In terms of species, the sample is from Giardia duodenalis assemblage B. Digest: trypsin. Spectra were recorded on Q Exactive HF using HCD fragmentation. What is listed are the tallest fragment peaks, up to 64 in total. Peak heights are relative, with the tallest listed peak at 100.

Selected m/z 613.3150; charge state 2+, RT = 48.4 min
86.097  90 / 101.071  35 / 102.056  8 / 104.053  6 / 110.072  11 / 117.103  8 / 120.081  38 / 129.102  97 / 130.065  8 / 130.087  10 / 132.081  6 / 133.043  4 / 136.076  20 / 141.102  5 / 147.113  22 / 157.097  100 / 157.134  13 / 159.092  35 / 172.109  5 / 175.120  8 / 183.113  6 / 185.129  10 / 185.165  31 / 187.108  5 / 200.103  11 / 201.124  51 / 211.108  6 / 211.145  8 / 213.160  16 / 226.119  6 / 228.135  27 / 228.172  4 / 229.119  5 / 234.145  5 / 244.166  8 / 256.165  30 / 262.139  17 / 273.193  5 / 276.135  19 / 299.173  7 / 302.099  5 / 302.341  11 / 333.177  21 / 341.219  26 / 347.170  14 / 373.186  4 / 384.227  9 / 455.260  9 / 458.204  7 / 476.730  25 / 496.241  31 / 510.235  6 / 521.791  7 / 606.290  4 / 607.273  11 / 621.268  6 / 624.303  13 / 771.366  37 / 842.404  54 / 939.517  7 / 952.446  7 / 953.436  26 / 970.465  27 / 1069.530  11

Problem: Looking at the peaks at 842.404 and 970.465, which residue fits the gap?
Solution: Measured gap 128.061 versus residue mass 128.059: a match to glutamine (Q).

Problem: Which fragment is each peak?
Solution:
  147.113 y1
  262.139 y2
  333.177 y3
  496.241 y4
  624.303 y5
  771.366 y6
  842.404 y7
  970.465 y8
  1069.530 y9
  157.097 b1
  256.165 b2
  384.227 b3
  455.260 b4
  130.087 y1-17
  606.290 y5-18
  607.273 y5-17
  952.446 y8-18
  953.436 y8-17
  476.730 y8-18^2
  129.102 a1
  228.172 a2
  172.109 int(QA-28)
  200.103 int(QA)
  228.135 int(VQ)
  276.135 int(FQ)
  299.173 int(VQA)
  347.170 int(QAF)
  510.235 int(AFQY)
  86.097 immonium L/I
  101.071 immonium Q
  120.081 immonium F
  136.076 immonium Y

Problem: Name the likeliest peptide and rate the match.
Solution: [Carbamyl]-LVQAFQYADK
Est. probability: 90%
Alternative assignments: -

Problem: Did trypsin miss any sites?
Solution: Zero.

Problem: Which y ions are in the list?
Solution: y1, y2, y3, y4, y5, y6, y7, y8 and y9.